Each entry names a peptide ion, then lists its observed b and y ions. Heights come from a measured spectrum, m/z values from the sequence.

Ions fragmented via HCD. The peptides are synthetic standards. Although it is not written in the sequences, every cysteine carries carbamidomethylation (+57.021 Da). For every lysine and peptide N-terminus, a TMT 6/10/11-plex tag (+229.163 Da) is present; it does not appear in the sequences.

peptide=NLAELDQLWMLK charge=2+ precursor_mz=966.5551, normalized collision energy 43
1. mz:344.21 int:100 = b1
2. mz:376.28 int:57 = y1
3. mz:457.30 int:58 = b2
4. mz:489.36 int:33 = y2
5. mz:528.33 int:52 = b3
6. mz:620.40 int:28 = y3
7. mz:657.38 int:66 = b4
8. mz:770.46 int:18 = b5
9. mz:806.48 int:21 = y4
10. mz:885.49 int:61 = b6
11. mz:919.56 int:6 = y5
12. mz:1013.55 int:36 = b7
13. mz:1047.62 int:4 = y6
14. mz:1126.63 int:17 = b8
15. mz:1162.65 int:3 = y7
16. mz:1312.71 int:2 = b9
17. mz:1475.81 int:1 = y10

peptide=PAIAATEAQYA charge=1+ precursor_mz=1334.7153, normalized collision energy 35
1. mz:253.12 int:4 = y2
2. mz:381.18 int:2 = y3
3. mz:398.26 int:41 = b2
4. mz:511.34 int:75 = b3
5. mz:582.38 int:100 = b4
6. mz:653.42 int:57 = b5
7. mz:754.47 int:33 = b6
8. mz:883.51 int:47 = b7
9. mz:954.55 int:24 = b8
10. mz:1082.60 int:11 = b9
11. mz:1245.67 int:2 = b10

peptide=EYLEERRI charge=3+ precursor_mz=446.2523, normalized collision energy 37
1. mz:132.10 int:2 = y1
2. mz:222.66 int:26 = y3^2
3. mz:287.18 int:72 = y4^2
4. mz:288.20 int:7 = y2
5. mz:351.70 int:3 = y5^2
6. mz:359.21 int:78 = b1
7. mz:444.30 int:4 = y3
8. mz:489.77 int:14 = y7^2
9. mz:522.28 int:100 = b2
10. mz:635.36 int:29 = b3
11. mz:702.39 int:2 = y5
12. mz:764.40 int:25 = b4
13. mz:893.45 int:6 = b5

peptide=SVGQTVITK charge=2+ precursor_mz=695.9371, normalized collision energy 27
1. mz:317.20 int:71 = b1
2. mz:376.28 int:78 = y1
3. mz:416.27 int:100 = b2
4. mz:473.29 int:29 = b3
5. mz:477.32 int:87 = y2
6. mz:590.41 int:96 = y3
7. mz:601.35 int:59 = b4
8. mz:689.48 int:44 = y4
9. mz:702.40 int:44 = b5
10. mz:790.52 int:50 = y5
11. mz:801.47 int:70 = b6
12. mz:914.55 int:45 = b7
13. mz:918.58 int:11 = y6
14. mz:975.60 int:61 = y7
15. mz:1015.60 int:25 = b8
16. mz:1074.67 int:23 = y8

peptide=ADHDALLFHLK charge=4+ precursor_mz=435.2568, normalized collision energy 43
1. mz:277.15 int:27 = b3^2
2. mz:301.21 int:9 = b1
3. mz:313.71 int:11 = y3^2
4. mz:334.66 int:100 = b4^2
5. mz:370.18 int:75 = b5^2
6. mz:376.28 int:48 = y1
7. mz:387.25 int:2 = y4^2
8. mz:416.23 int:67 = b2
9. mz:426.72 int:9 = b6^2
10. mz:489.36 int:47 = y2
11. mz:553.29 int:4 = b3
12. mz:626.42 int:8 = y3
13. mz:668.32 int:7 = b4
14. mz:739.36 int:9 = b5
15. mz:773.49 int:4 = y4
16. mz:852.44 int:4 = b6
17. mz:965.53 int:1 = b7

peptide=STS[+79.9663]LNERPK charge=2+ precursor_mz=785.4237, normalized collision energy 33
1. mz:317.20 int:25 = b1
2. mz:376.28 int:8 = y1
3. mz:418.25 int:23 = b2
4. mz:436.76 int:8 = y5^2
5. mz:473.33 int:100 = y2
6. mz:493.30 int:16 = y6^2
7. mz:549.26 int:5 = b7^2
8. mz:576.80 int:8 = y7^2
9. mz:627.33 int:5 = y8^2
10. mz:629.43 int:57 = y3
11. mz:758.47 int:18 = y4
12. mz:812.38 int:8 = b5
13. mz:872.52 int:24 = y5
14. mz:941.42 int:10 = b6
15. mz:985.60 int:40 = y6
16. mz:1097.52 int:14 = b7

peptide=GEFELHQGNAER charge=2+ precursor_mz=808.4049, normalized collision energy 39
1. mz:175.12 int:62 = y1
2. mz:287.19 int:14 = b1
3. mz:375.20 int:8 = y3
4. mz:416.23 int:48 = b2
5. mz:471.75 int:18 = b6^2
6. mz:535.78 int:17 = b7^2
7. mz:546.26 int:27 = y5
8. mz:563.30 int:21 = b3
9. mz:564.29 int:12 = b8^2
10. mz:621.31 int:19 = b9^2
11. mz:656.83 int:9 = b10^2
12. mz:674.32 int:22 = y6
13. mz:692.35 int:100 = b4
14. mz:721.35 int:15 = b11^2
15. mz:805.43 int:75 = b5
16. mz:811.38 int:31 = y7
17. mz:924.46 int:35 = y8
18. mz:942.49 int:23 = b6
19. mz:1053.51 int:19 = y9
20. mz:1200.58 int:23 = y10
21. mz:1329.62 int:11 = y11
22. mz:1441.69 int:22 = b11

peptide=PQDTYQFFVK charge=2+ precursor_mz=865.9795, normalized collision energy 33
1. mz:376.28 int:89 = y1
2. mz:455.28 int:18 = b2
3. mz:475.34 int:30 = y2
4. mz:570.31 int:100 = b3
5. mz:622.41 int:27 = y3
6. mz:671.36 int:20 = b4
7. mz:769.48 int:25 = y4
8. mz:834.42 int:21 = b5
9. mz:897.54 int:18 = y5
10. mz:962.48 int:28 = b6
11. mz:1060.60 int:10 = y6
12. mz:1109.55 int:21 = b7
13. mz:1161.65 int:34 = y7
14. mz:1256.61 int:16 = b8
15. mz:1276.68 int:8 = y8
16. mz:1355.68 int:15 = b9
17. mz:1404.74 int:2 = y9

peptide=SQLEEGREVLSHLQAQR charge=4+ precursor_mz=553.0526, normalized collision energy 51
1. mz:175.12 int:100 = y1
2. mz:303.18 int:11 = y2
3. mz:317.20 int:40 = b1
4. mz:374.21 int:43 = y3
5. mz:376.71 int:3 = y6^2
6. mz:420.23 int:2 = y7^2
7. mz:445.26 int:77 = b2
8. mz:446.25 int:16 = y11^3
9. mz:476.77 int:6 = y8^2
10. mz:502.27 int:68 = y4
11. mz:515.28 int:45 = b7^2
12. mz:558.34 int:37 = b3
13. mz:579.80 int:46 = b8^2
14. mz:615.36 int:87 = y5
15. mz:629.34 int:27 = b9^2
16. mz:685.88 int:12 = b10^2
17. mz:687.39 int:44 = b4
18. mz:729.39 int:9 = b11^2
19. mz:752.42 int:8 = y6
20. mz:816.43 int:22 = b5
21. mz:839.45 int:9 = y7
22. mz:873.45 int:15 = b6
23. mz:952.53 int:4 = y8
24. mz:1257.66 int:7 = b9

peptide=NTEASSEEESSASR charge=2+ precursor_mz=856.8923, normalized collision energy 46
1. mz:175.12 int:100 = y1
2. mz:262.15 int:19 = y2
3. mz:333.19 int:17 = y3
4. mz:344.21 int:82 = b1
5. mz:420.22 int:16 = y4
6. mz:445.26 int:35 = b2
7. mz:507.25 int:60 = y5
8. mz:574.30 int:96 = b3
9. mz:636.29 int:30 = y6
10. mz:645.34 int:55 = b4
11. mz:732.37 int:41 = b5
12. mz:765.34 int:22 = y7
13. mz:819.40 int:27 = b6
14. mz:894.38 int:6 = y8
15. mz:948.45 int:35 = b7
16. mz:981.41 int:10 = y9
17. mz:1068.44 int:11 = y10
18. mz:1077.49 int:17 = b8
19. mz:1139.48 int:16 = y11
20. mz:1206.53 int:5 = b9
21. mz:1268.52 int:5 = y12
22. mz:1369.57 int:3 = y13

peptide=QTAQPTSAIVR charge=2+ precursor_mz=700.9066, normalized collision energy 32
1. mz:175.12 int:80 = y1
2. mz:358.23 int:60 = b1
3. mz:459.28 int:20 = b2
4. mz:530.31 int:40 = b3
5. mz:658.37 int:100 = b4
6. mz:743.44 int:80 = y7
7. mz:871.50 int:20 = y8
8. mz:942.54 int:40 = y9
9. mz:1014.54 int:40 = b8
10. mz:1043.58 int:80 = y10
11. mz:1127.63 int:40 = b9
12. mz:1226.69 int:40 = b10

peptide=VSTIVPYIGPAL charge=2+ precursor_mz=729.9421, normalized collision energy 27
1. mz:203.14 int:2 = y2
2. mz:300.19 int:37 = y3
3. mz:329.24 int:2 = b1
4. mz:357.21 int:40 = y4
5. mz:470.30 int:18 = y5
6. mz:517.32 int:2 = b3
7. mz:630.40 int:18 = b4
8. mz:729.47 int:100 = b5
9. mz:989.59 int:22 = b7
10. mz:1102.67 int:24 = b8
11. mz:1159.69 int:19 = b9

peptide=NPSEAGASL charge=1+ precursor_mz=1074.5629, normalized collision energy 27
1. mz:344.21 int:100 = b1
2. mz:418.23 int:2 = y5
3. mz:441.27 int:7 = b2
4. mz:528.30 int:19 = b3
5. mz:547.27 int:1 = y6
6. mz:634.30 int:1 = y7
7. mz:657.34 int:72 = b4
8. mz:728.38 int:69 = b5
9. mz:731.36 int:74 = y8
10. mz:785.40 int:34 = b6
11. mz:856.44 int:78 = b7
12. mz:943.47 int:46 = b8

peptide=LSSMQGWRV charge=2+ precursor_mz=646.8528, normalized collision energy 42
1. mz:118.09 int:4 = y1
2. mz:274.19 int:22 = y2
3. mz:343.25 int:81 = b1
4. mz:430.29 int:50 = b2
5. mz:460.27 int:6 = y3
6. mz:517.32 int:96 = b3
7. mz:588.31 int:22 = b8^2
8. mz:645.35 int:12 = y5
9. mz:648.36 int:82 = b4
10. mz:776.42 int:80 = b5
11. mz:833.44 int:100 = b6
12. mz:863.42 int:18 = y7
13. mz:950.45 int:60 = y8
14. mz:1019.52 int:23 = b7